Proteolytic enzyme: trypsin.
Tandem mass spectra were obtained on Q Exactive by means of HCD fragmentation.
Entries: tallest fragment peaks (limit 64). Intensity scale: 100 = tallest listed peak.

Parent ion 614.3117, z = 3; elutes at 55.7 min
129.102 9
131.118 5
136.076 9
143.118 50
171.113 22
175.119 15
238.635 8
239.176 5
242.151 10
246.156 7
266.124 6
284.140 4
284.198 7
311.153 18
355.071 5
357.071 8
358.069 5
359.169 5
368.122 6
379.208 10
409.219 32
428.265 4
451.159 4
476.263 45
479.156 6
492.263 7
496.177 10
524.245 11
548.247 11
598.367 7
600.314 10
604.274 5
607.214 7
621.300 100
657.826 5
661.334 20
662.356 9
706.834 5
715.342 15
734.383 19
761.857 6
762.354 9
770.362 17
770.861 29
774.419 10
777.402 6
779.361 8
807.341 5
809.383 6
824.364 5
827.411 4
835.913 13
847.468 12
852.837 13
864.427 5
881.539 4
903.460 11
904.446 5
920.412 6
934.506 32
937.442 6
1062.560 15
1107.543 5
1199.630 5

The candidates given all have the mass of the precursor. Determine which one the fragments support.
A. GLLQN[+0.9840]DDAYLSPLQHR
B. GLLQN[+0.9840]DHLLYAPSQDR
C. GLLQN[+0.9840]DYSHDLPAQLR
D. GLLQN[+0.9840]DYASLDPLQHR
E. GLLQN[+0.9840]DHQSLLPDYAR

E, GLLQN[+0.9840]DHQSLLPDYAR. Matches (b and y ions) = 9 for A, 10 for B, 9 for C, 9 for D and 18 for E.

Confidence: 0.98
Identified fragments: 175.119 = y1, 246.156 = y2, 409.219 = y3, 524.245 = y4, 621.300 = y5, 311.153 = y5++, 734.383 = y6, 847.468 = y7, 934.506 = y8, 1062.560 = y9, 1199.630 = y10, 600.314 = y10++, 657.826 = y11++, 715.342 = y12++, 835.913 = y14++, 171.113 = b2, 284.198 = b3, 1107.543 = b10, 604.274 = y5-NH3, 770.362 = y13-H2O++, 770.861 = y13-NH3++, 143.118 = a2, 242.151 = internal-LQ, 266.124 = internal-HQ, 368.122 = internal-N[+0.9840]DH, 496.177 = internal-QN[+0.9840]DH, 136.076 = Y immonium